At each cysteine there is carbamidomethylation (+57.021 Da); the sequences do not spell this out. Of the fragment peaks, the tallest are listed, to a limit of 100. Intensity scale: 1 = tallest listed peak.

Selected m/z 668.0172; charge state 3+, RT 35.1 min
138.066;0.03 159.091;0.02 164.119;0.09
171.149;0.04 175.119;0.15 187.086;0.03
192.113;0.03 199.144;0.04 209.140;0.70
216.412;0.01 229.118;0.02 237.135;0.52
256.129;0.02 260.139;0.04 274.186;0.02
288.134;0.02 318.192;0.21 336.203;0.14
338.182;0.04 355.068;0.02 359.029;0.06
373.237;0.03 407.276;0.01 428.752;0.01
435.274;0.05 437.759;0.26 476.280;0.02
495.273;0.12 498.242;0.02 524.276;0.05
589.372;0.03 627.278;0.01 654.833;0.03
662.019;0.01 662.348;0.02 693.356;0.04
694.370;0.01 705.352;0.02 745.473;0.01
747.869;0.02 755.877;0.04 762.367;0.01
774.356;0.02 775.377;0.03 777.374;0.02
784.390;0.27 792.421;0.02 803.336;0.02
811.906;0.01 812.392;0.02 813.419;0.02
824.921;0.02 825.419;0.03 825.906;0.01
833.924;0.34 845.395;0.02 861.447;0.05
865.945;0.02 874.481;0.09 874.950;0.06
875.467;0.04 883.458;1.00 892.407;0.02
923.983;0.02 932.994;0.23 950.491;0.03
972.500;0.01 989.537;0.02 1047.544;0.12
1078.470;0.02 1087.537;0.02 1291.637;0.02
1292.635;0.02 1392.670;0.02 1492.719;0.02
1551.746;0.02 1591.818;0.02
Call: HVVVGTTGFDDERLTTVR
Conf.: 99%
Formula: C86H140N26O29; Calculated mass: 2001.0280 Da; Bond coverage: 14 of 17; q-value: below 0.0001; Species: Frankia alni; Observed mass: 2001.030 Da
Fragment annotation: 171.149 int(VV-28) | 175.119 y1 | 199.144 int(VV) | 209.140 a2 | 237.135 b2 | 274.186 y2 | 318.192 b3-18 | 336.203 b3 | 373.237 y6(2+) | 407.276 a4 | 428.752 y7-18(2+) | 435.274 b4 | 437.759 y7(2+) | 476.280 y4 | 495.273 y8(2+) | 589.372 y5 | 654.833 y11(2+) | 662.019 precursor-18(3+) | 662.348 precursor-17(3+) | 705.352 y12(2+) | 745.473 y6 | 755.877 y13(2+) | 775.377 y14-18(2+) | 784.390 y14(2+) | 824.921 y15-18(2+) | 825.419 y15-18(2+) iso1 | 833.924 y15(2+) | 874.950 y16-17(2+) | 883.458 y16(2+) | 923.983 y17-18(2+) | 932.994 y17(2+) | 989.537 y8 | 1087.537 y9-17 | 1291.637 y11-17 | 1292.635 y11-17 iso1 | 1392.670 y12-17

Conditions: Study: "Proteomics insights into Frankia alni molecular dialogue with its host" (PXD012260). Source organism: Frankia alni ACN14a. Recorded for this sample: strain: ACN14a. Proteins were proteolysed with trypsin. The mass spectrometer was Q Exactive.